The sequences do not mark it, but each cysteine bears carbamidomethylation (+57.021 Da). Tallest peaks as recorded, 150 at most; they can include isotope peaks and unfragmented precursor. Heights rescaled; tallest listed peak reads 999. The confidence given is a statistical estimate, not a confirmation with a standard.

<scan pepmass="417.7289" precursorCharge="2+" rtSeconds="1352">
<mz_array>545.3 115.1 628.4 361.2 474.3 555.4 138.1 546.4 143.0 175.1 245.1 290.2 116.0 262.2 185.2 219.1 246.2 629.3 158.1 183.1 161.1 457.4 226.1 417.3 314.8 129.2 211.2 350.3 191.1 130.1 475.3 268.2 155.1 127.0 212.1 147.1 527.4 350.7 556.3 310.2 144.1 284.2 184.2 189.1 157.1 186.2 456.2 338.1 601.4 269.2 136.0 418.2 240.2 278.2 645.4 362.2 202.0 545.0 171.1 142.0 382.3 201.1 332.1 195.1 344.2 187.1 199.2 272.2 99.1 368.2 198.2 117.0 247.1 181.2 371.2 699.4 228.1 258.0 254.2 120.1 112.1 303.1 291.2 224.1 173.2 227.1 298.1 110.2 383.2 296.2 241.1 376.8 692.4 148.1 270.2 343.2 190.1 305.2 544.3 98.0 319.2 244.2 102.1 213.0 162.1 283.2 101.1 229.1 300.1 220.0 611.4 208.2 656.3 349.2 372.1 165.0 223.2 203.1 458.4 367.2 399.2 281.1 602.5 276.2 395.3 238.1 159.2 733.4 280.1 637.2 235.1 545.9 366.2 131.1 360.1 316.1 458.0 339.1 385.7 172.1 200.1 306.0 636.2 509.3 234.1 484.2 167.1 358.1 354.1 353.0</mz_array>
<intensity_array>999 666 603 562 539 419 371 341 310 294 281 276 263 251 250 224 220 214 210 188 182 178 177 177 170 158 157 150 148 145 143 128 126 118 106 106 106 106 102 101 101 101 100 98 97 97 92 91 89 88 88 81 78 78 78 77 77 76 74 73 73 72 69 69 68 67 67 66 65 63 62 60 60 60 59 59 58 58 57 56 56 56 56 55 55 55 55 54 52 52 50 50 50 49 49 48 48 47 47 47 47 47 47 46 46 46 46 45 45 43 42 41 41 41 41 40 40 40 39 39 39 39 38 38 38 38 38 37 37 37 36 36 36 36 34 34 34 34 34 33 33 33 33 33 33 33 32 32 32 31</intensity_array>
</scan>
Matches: {"AAM(+15.99)ALVSR": "99%"}
Chemical formula: C34H63N11O11S
Theoretical neutral mass: 833.4429 Da
Precursor error: +0.4 ppm
Share of listed intensity explained: 34%
Backbone bonds with an ion: 5 of 7
Protein match: Uncharacterized protein (CHLRE_08g374100v5, A0A2K3DHL6)
Species: Chlamydomonas reinhardtii
Peak identities: a2 at 115.1, b2 at 143.0, y1-H2O at 157.1, y1-NH3 at 158.1, y1 at 175.1, y2-NH3 at 245.1, y2 or a3 at 262.2, b3-H2O at 272.2, b3 at 290.2, y3 at 361.2, y3 isotope at 362.2, y4 at 474.3, y4 isotope at 475.3, y5-H2O at 527.4, y5 at 545.3, b6-H2O at 555.4, b6-H2O isotope at 556.3, y6 at 692.4

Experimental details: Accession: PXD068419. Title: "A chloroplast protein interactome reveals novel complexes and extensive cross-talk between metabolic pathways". Sample origin: Chlamydomonas reinhardtii. Protease: trypsin. The measurements were made on Orbitrap Fusion Lumos. Fragments were measured at unit resolution, so match them within 0.5 m/z.